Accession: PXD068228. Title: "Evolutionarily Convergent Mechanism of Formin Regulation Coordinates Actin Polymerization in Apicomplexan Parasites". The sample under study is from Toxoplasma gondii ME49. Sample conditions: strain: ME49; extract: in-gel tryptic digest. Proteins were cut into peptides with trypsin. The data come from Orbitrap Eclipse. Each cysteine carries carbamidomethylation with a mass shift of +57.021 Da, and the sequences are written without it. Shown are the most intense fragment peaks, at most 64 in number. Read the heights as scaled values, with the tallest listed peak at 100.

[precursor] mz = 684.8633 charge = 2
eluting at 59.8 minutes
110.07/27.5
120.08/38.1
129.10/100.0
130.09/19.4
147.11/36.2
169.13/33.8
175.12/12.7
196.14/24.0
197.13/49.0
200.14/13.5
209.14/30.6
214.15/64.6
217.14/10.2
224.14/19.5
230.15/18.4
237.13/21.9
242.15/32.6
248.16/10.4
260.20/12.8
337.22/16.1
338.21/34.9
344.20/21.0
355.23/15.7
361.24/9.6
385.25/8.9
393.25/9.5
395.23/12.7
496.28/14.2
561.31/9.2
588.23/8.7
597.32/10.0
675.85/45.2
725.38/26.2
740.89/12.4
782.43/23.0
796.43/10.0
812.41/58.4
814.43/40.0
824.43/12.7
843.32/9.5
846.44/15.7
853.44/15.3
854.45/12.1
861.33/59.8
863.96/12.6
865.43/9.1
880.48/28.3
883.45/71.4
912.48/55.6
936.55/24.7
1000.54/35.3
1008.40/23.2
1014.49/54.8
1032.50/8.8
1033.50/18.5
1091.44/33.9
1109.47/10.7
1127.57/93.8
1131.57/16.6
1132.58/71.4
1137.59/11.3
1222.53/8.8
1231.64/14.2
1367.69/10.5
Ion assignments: 147.11: y_1 +K, 248.16: y_2 +T, 395.23: y_3 +F, 496.28: y_4 +T, 597.32: y_5 +T, 725.38: y_7 +GA, 812.41: y_8 +S, 883.45: y_9 +A, 1014.49: y_10 +M, 1127.57: y_11 +L, 242.15: b_2 +QI, 355.23: b_3 +L, 129.10: y_1-H2O, 130.09: y_1-NH3, 230.15: y_2-H2O, 865.43: y_9-H2O, 224.14: b_2-H2O, 337.22: b_3-H2O, 338.21: b_3-NH3, 214.15: a_2, 120.08: Imm-F
ID: QILMASGATTFTK
Reliability: confident
Lower-ranked matches: n/a
Molecular formula: C60H101N15O19S | Calculated mass: 1367.7119 Da | Mass error: +0.1 ppm | Bond coverage: 10 of 12 | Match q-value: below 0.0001 | From protein: Pre-mRNA processing splicing factor PRP8 (PRP8, A0A125YYU2) | Precursor neutral mass: 1367.712 Da | Residues whose order the peaks leave open: Q1-I2, G7-A8